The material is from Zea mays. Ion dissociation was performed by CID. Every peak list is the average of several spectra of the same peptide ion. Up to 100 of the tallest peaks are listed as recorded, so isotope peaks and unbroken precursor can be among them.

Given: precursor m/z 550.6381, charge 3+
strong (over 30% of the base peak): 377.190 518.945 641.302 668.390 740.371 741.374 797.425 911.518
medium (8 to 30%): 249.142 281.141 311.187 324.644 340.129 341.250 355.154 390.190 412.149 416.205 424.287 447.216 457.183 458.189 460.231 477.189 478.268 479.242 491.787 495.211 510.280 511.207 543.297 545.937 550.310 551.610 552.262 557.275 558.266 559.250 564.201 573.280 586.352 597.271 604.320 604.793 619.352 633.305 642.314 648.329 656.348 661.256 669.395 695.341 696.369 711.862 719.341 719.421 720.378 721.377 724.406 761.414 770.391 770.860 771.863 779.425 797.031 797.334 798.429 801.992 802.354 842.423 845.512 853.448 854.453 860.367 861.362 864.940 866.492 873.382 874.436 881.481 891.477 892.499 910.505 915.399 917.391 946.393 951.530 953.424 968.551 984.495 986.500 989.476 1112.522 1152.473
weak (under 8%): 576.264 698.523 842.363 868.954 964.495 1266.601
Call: KVITPEEIVYTTEK
Conf.: 0.99
Not ruled out: none in contention
Monoisotopic mass: 1648.8924 Da
Bond coverage: 8 of 13
Residues whose order the peaks leave open: K1-V2, P5-E6, Y10-T11, T12-K14
Ion assignments:
mz,ion
341.250,b3
377.190,y3
424.287,b4-H2O
457.183,internal TPEE
460.231,y4-H2O
604.793,y10++
641.302,y5
642.314,y5 iso1
668.390,b6
669.395,b6 iso1
711.862,y12++
740.371,y6
741.374,y6 iso1
779.425,b7-H2O
797.425,b7
798.429,b7 iso1
853.448,y7
892.499,b8-H2O
910.505,b8
964.495,y8-H2O